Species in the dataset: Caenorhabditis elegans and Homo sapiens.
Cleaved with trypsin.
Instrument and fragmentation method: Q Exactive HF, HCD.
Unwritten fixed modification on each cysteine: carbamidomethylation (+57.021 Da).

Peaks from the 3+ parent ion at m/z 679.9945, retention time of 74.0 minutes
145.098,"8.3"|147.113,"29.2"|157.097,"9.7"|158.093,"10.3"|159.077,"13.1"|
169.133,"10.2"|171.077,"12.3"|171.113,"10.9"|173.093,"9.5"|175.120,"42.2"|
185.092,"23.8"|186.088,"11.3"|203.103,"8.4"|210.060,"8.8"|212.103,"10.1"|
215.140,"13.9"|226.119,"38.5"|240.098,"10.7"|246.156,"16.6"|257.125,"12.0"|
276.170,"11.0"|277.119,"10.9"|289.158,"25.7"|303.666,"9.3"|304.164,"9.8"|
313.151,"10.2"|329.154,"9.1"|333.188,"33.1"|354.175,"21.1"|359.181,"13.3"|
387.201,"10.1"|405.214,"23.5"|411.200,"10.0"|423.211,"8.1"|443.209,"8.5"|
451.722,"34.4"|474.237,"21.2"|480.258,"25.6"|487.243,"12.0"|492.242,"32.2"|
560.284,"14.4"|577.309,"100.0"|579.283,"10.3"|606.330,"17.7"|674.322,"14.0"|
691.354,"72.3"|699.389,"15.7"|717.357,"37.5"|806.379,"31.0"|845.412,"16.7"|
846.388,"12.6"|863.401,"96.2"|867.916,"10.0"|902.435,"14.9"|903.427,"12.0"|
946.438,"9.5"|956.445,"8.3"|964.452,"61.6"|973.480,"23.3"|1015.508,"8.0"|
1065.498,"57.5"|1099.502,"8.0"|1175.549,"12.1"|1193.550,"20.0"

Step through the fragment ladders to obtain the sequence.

Precursor m/z 679.9945 at 3+ works out to 2036.962 Da neutral mass.

With water plus a proton (19.018) as the starting point, the y ladder from the C-terminus reads:
y1 175.120: +156.102 = R
y2 246.156: +71.036 = A
y3 333.188: +87.032 = S
y4 480.258: +147.070 = F
y5 577.309: +97.051 = P
y6 691.354: +114.045 = N
y7 806.379: +115.025 = D
y8 863.401: +57.022 = G
y9 964.452: +101.051 = T
y10 1065.498: +101.046 = T
y ion 1193.550: +128.052 = tentatively Q, or A + G, order unknown
Step from the last y ion to MH+: 844.42 = an unread stretch

Here is the b series, read from the N-terminus and starting from a proton (1.007):
b2 276.170: +275.163 = tentatively F + K, order unknown
b3 405.214: +129.044 = E
b4 492.242: +87.028 = S
b6 717.357: +225.115 = tentatively P + Q, order unknown
b7 845.412: +128.055 = Q
b8 902.435: +57.023 = G
b9 973.480: +71.045 = A

From these steps alone: [275.163 Da]ES[225.115 Da]QGATTGDNPFSAR.

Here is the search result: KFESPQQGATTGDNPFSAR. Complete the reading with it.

Gap 275.163 -> KF (275.163)
Gap 225.115 -> PQ (225.111)
Calculated mass 2036.955 Da; observed 2036.962 Da.

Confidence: 99%
Annotated peaks:
145.098	internal-AT-CO
157.097	internal-SP-CO
158.093	y1-NH3
159.077	internal-TG
173.093	internal-AT
175.120	y1
185.092	internal-SP
186.088	internal-QG
203.103	internal-TT
212.103	internal-NP
226.119	internal-PQ
246.156	y2
257.125	internal-QQ
276.170	b2
277.119	internal-FE
289.158	y5++
313.151	internal-SPQ
333.188	y3
354.175	internal-PQQ
359.181	b6++
387.201	b3-H2O
405.214	b3
411.200	internal-PQQG
423.211	b7++
443.209	b8-NH3++
451.722	b8++
474.237	b4-H2O
480.258	y4
487.243	b9++
492.242	b4
560.284	y5-NH3
577.309	y5
579.283	b11-H2O++
674.322	b13++
691.354	y6
717.357	b6
806.379	y7
845.412	b7
863.401	y8
902.435	b8
946.438	y9-H2O
956.445	b9-NH3
964.452	y9
973.480	b9
1065.498	y10
1193.550	y12